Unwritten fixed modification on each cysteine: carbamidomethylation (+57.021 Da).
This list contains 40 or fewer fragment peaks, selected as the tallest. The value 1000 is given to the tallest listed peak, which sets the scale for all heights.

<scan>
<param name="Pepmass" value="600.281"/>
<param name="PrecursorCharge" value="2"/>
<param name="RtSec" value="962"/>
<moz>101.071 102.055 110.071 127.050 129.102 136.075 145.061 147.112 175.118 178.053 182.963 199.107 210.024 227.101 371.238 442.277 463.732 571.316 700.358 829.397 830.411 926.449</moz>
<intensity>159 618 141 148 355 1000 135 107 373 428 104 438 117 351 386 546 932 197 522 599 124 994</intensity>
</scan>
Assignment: GSEPEEEAPVR
Est. probability: 99%
Elemental formula: C49H78N14O21
Calculated monoisotopic mass: 1198.5466 Da
Share of listed intensity explained: 71%
Protein: Phosphatidylinositol 5-phosphate 4-kinase type-2 gamma (PIP4K2C, Q8TBX8)
Residues: 293-303
Organism: Homo sapiens
Precursor neutral mass: 1198.547 Da
Peaks accounted for: 102.055 (Imm-E) | 127.050 (b2-H2O) | 145.061 (b2) | 175.118 (y1) | 199.107 (internal EP-CO) | 227.101 (internal EP) | 371.238 (y3) | 442.277 (y4) | 463.732 (y8++) | 571.316 (y5) | 700.358 (y6) | 829.397 (y7) | 926.449 (y8)

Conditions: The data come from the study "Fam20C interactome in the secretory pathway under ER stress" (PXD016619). Organism(s): Homo sapiens. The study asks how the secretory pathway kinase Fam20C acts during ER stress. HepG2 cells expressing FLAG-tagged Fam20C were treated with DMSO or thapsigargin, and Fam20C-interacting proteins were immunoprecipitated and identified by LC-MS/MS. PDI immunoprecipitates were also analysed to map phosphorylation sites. Recorded for this sample: strain: HepG2; material: cells; genotype: FLAG-tagged Fam20C overexpression; extract: anti-FLAG immunoprecipitation, in-gel digest. Protease: trypsin. The mass spectrometer used was Q Exactive, with HCD as the fragmentation method.